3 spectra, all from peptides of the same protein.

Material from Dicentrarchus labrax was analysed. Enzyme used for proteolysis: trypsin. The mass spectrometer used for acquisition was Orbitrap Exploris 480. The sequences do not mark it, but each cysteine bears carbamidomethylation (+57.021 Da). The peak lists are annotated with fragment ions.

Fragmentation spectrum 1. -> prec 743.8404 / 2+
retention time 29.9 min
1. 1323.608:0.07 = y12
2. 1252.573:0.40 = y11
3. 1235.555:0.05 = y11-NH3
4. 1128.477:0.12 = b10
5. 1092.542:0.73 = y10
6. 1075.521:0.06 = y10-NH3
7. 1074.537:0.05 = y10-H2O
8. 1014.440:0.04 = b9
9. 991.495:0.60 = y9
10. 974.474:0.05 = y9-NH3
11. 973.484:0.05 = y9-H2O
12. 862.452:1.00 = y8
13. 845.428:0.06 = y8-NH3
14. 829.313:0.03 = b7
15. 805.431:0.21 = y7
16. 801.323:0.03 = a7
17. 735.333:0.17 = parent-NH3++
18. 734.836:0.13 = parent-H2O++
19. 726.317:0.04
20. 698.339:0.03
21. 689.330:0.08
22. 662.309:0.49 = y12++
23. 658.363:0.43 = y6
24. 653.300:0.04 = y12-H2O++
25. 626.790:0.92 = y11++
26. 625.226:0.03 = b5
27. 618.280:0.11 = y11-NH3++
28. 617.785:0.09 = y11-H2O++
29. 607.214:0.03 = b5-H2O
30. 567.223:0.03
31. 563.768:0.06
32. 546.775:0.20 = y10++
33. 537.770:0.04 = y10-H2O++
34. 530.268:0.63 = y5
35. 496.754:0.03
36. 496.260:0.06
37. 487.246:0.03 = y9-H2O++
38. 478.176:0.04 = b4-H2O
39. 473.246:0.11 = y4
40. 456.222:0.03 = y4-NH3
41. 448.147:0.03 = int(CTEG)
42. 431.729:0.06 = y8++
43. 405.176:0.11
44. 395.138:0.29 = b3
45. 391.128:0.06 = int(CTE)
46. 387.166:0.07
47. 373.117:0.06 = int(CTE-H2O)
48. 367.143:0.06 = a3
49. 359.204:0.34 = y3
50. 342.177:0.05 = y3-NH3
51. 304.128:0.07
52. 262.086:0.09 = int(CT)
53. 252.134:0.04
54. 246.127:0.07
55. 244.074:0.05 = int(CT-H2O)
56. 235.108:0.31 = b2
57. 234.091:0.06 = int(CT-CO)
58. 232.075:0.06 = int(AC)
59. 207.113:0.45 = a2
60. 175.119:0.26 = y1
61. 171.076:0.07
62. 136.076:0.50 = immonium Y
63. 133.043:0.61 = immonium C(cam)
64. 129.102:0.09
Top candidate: YACTEGFKGNPSR (99%)

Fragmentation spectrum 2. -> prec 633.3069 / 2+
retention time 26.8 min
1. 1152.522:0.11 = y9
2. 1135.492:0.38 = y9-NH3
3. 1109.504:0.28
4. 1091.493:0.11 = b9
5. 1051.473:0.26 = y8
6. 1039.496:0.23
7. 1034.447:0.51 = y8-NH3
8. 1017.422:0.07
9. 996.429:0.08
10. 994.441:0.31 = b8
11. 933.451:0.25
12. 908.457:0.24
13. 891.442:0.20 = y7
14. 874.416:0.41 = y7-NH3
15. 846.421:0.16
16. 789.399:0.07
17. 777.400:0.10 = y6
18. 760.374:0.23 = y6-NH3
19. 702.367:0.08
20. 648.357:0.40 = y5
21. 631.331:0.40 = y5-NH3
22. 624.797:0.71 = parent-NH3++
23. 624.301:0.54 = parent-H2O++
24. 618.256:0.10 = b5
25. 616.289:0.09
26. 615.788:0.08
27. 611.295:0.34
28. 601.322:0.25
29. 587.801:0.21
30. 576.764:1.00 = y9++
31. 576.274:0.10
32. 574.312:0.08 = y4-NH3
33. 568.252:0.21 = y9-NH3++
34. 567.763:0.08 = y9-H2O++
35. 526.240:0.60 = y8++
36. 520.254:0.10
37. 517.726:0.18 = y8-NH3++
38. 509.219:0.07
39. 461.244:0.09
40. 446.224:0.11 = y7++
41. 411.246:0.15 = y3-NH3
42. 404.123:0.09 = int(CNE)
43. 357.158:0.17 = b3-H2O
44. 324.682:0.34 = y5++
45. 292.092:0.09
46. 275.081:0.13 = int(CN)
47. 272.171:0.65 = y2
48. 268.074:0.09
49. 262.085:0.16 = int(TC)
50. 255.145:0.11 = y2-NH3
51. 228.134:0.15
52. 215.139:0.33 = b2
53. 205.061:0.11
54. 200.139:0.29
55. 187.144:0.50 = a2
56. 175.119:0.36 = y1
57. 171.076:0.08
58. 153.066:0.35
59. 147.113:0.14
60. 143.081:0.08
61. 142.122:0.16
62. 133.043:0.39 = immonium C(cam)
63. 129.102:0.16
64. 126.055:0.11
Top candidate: ITCNEGYRPR (99%)

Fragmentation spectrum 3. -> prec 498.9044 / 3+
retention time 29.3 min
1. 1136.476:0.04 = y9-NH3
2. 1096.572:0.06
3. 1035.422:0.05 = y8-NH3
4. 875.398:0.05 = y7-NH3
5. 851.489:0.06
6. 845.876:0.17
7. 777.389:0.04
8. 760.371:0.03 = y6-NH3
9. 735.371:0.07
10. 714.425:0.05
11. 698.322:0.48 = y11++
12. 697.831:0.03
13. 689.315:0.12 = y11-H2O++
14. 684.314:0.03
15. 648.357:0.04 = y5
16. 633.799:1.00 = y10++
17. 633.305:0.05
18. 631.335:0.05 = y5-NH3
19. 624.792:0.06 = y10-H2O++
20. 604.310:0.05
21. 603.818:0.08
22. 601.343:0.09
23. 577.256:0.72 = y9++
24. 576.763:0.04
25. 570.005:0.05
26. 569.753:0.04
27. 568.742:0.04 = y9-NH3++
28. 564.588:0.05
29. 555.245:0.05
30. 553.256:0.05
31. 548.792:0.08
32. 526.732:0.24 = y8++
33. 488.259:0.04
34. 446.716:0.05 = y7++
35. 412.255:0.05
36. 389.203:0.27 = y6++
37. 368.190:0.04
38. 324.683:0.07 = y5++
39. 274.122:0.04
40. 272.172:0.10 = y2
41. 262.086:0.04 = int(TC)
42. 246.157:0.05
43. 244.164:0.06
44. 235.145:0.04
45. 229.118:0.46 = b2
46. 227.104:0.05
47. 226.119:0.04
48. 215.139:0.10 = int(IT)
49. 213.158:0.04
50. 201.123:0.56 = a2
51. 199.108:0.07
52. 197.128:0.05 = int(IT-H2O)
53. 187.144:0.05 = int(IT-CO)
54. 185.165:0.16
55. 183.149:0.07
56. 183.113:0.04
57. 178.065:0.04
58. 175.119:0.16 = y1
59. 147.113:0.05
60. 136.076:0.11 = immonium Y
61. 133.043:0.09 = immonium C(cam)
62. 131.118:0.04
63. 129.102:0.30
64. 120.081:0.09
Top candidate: VEITCN[Deamidated]EGYRPR (99%)

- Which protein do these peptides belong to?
  Sushi domain-containing protein (A0A8C4NNZ1).

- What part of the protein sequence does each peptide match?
  YACTEGFKGNPSR (420-432), VEITCNEGYRPR (639-650), ITCNEGYRPR (641-650).

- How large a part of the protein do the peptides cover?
  25 of 1129 residues, which is 2%.